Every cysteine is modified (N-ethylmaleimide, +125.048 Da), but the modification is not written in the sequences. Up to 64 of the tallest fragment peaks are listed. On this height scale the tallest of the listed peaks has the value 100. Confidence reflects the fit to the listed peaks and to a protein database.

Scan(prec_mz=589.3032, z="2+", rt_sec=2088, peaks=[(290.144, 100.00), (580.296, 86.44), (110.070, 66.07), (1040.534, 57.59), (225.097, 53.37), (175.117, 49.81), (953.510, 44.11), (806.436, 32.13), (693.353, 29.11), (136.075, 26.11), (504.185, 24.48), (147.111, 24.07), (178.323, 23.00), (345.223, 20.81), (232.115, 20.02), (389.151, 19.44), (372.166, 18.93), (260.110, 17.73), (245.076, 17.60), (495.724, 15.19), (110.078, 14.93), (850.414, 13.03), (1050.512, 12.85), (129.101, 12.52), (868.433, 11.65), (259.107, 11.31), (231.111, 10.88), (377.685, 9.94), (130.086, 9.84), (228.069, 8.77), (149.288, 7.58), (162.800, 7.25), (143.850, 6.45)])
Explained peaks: p-H2O^2 580.296, immonium H 110.070, y10 1040.534, b2 225.097, y9 953.510, y8 806.436, y7 693.353, immonium Y 136.075, y1 147.111, b3 372.166, b9-H2O 850.414, y1-H2O 129.101, b9 868.433, y1-NH3 130.086
Top hit: HSFIGGPTAYK, firm, 99%
Monoisotopic mass: 1176.5928 Da; Mass error: -0.8 ppm; Explained intensity: 55%; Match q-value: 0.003; Cleavage: one end was not made by the enzyme

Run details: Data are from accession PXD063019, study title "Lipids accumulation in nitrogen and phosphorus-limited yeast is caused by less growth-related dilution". Organisms in this study: Yarrowia lipolytica and Rhodotorula toruloides. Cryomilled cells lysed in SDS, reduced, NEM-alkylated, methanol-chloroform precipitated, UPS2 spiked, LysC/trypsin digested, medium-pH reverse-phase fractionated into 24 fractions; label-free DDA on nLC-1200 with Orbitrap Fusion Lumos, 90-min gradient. Conditions of this sample: strain: IFO0880; material: cells; method: label-free data-dependent acquisition, Orbitrap Fusion Lumos. Cleaved with trypsin. MS/MS fragmentation: HCD.